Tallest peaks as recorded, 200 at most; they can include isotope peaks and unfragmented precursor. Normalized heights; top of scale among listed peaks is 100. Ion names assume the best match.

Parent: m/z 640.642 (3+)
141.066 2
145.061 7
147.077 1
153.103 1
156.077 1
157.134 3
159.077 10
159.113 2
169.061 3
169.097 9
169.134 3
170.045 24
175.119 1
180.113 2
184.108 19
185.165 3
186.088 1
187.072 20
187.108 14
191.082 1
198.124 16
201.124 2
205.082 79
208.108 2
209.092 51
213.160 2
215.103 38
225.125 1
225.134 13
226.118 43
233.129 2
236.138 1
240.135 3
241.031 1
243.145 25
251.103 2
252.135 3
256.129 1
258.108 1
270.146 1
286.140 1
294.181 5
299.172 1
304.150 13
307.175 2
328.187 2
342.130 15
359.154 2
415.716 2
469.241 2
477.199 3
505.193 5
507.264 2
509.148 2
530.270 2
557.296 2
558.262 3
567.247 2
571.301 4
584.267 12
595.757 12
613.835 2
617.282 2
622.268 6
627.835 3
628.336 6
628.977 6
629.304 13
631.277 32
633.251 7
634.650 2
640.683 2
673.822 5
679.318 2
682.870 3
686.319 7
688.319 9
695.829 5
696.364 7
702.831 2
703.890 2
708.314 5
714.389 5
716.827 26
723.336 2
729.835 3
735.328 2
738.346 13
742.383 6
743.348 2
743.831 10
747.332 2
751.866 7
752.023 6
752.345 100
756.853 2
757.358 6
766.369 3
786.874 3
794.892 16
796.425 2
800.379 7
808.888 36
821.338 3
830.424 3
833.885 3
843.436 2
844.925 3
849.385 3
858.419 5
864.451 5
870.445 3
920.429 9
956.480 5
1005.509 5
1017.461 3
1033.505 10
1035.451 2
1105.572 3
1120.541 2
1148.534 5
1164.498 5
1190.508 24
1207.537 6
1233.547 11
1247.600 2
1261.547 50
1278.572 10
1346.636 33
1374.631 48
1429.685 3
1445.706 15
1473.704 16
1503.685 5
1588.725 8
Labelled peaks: 205.082 is y2, 304.150 is y3, 243.145 is b2, 469.241 is b4, 584.267 is b5, 747.332 is b6, 716.827 is b13^2+, 1503.685 is b14, 752.345 is b14^2+, 808.888 is b15^2+, 858.419 is b16^2+, 187.072 is y2-H2O, 286.140 is y3-H2O, 225.134 is b2-H2O, 226.118 is b2-NH3, 567.247 is b5-NH3, 708.314 is b13-NH3^2+, 743.831 is b14-NH3^2+, 800.379 is b15-NH3^2+, 258.108 is internal-GEA, 328.187 is internal-IVD, 342.130 is internal-PED, 359.154 is internal-TGEA, 505.193 is internal-PEDY, 633.251 is internal-PEDYQ
Top hit: NKPEDYQGGRTGEAIVDA (prob. 90%)
Calculated monoisotopic mass: 1918.9021 Da
Matched intensity: 37%
Cleavages seen: 8 of 17
Species: Mus musculus

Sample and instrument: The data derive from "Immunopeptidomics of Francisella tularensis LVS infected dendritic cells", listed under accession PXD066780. The peptides under study were measured in the absence of a protease digestion step. Acquired on Q Exactive.